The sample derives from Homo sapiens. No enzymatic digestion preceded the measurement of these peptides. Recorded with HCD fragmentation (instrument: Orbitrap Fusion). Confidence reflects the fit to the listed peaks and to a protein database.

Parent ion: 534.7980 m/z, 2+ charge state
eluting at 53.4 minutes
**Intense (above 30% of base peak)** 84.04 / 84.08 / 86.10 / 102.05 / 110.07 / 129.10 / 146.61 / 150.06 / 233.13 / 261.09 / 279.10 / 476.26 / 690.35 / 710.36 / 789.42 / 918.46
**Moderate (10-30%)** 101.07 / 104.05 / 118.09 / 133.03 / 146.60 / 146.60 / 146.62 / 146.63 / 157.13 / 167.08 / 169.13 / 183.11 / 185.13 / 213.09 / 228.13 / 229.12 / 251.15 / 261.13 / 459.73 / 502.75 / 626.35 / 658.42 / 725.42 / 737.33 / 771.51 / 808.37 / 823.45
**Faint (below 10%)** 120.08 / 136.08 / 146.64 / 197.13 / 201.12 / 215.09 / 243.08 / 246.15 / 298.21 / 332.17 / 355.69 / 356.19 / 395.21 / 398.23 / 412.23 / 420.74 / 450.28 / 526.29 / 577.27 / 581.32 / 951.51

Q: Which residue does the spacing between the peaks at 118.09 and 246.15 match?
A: gap=128.06; residue=glutamine (Q); residue mass=128.06

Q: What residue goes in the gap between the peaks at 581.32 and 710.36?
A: Here the gap is 129.04, a match for glutamate (E) with its residue mass of 129.04.

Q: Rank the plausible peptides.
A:
1. KAHLMEIQV: 99%

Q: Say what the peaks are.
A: 84.04: Imm-E-H2O, 84.08: Imm-K-NH3, 86.10: Imm-L/I, 101.07: Imm-Q, 102.05: Imm-E, 104.05: Imm-M, 110.07: Imm-H, 118.09: y1, 183.11: b2-NH3, 228.13: y2-H2O, 229.12: y2-NH3, 246.15: y2, 355.69: b6²⁺, 412.23: b7²⁺, 450.28: b4, 476.26: b8²⁺, 526.29: parent-NH3²⁺, 581.32: b5, 710.36: b6, 823.45: b7, 951.51: b8
Probable second peptide in the scan: KM[Oxidation]VDSLVEM/2 at m/z 534.26, with 150.06: y1, 279.10: y2, 577.27: b5, 690.35: b6, 789.42: b7, 918.46: b8